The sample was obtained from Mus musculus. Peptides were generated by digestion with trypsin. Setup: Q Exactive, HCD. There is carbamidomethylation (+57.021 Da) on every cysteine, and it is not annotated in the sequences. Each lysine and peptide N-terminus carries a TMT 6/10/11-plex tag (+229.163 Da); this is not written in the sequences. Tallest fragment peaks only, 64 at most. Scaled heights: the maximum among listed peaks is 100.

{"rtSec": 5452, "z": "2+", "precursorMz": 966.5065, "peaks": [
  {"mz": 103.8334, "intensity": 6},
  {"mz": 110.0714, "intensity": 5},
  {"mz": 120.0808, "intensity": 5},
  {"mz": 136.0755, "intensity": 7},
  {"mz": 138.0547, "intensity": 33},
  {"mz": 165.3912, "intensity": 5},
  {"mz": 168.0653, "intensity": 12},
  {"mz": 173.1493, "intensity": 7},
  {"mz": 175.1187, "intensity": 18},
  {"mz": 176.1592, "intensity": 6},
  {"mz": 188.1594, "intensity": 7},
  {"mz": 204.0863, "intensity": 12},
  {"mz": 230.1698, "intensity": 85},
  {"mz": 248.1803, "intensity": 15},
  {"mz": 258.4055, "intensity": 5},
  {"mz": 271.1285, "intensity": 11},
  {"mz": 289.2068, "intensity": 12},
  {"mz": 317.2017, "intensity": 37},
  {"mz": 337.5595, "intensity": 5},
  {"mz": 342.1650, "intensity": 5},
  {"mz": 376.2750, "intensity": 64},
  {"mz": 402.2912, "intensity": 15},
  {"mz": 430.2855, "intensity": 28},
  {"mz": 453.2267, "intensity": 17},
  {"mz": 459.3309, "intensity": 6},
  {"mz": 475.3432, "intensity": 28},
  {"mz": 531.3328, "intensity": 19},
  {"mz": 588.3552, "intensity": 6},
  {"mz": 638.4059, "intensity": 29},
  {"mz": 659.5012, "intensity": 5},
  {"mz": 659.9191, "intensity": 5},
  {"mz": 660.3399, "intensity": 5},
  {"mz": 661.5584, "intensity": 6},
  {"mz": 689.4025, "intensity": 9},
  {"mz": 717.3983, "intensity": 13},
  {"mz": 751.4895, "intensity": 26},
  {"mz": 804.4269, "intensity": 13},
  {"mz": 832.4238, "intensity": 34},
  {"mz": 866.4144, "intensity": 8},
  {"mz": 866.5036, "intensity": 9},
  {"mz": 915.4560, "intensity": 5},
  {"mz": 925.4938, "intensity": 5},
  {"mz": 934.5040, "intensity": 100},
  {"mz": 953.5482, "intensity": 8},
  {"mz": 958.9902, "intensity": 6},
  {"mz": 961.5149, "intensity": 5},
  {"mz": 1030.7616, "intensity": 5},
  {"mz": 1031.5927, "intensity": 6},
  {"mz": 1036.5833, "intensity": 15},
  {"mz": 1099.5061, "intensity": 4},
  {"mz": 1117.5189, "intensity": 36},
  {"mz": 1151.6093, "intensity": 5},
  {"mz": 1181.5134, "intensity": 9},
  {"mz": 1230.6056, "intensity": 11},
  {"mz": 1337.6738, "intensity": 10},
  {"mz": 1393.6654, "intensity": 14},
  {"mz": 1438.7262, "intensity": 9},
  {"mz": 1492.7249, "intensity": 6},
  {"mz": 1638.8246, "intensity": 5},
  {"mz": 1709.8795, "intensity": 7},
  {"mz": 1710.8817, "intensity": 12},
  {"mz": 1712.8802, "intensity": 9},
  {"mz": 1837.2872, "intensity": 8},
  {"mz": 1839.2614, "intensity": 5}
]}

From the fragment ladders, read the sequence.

The precursor has m/z 966.5065 and charge 2+, which gives a neutral mass of 1930.998 Da.

y series read C-terminus first; origin at water plus a proton (19.018):
y1 376.2750: +357.2572 = K(+229.16)
y2 475.3432: +99.0682 = V
y3 638.4059: +163.0627 = Y
y4 751.4895: +113.0836 = L/I
y6 953.5482: +202.0587 = tentatively A + M, or D + S, order unknown
Going from the last y ion to the whole peptide (MH+): 978.46 = a gap that this step does not resolve

The b series is read from the N-terminus and starts from a proton (1.007):
b1 317.2017: +316.1944 = S with the terminal +229.16
b2 430.2855: +113.0838 = L/I
b3 531.3328: +101.0473 = T
b4 588.3552: +57.0224 = G
b5 717.3983: +129.0431 = E
b6 832.4238: +115.0255 = D
b ion 1181.5134: +349.0896 = a gap that this step does not resolve

Between the cleavages of b 832.4238 and y 953.5482, by the precursor mass: 147.04 = M(+15.99)

What the steps support is SLTGEDM[Oxidation](202.0587 Da)LYVK; they leave the rest open. L is written for L/I.

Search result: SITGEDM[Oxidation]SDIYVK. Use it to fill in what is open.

SD accounts for the 202.0587 gap (calc. 202.059).
Calculated mass 1930.996 Da; observed 1930.998 Da.

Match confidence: secure
What each peak is: immonium Y (136.0755); tag ion (230.1698); a1 (289.2068); b1 (317.2017); y1 (376.2750); a2 (402.2912); b2 (430.2855); y2 (475.3432); b3 (531.3328); b4 (588.3552); y3 (638.4059); a5 (689.4025); b5 (717.3983); y4 (751.4895); a6 (804.4269); b6 (832.4238); b7-CH4SO (915.4560); parent-CH4SO++ (934.5040); y6 (953.5482); y7-CH4SO (1036.5833); b9-CH4SO (1117.5189); y8-CH4SO (1151.6093); b9 (1181.5134); b10-CH4SO (1230.6056); y10-CH4SO (1337.6738); b11-CH4SO (1393.6654); y11-CH4SO (1438.7262); b12-CH4SO (1492.7249)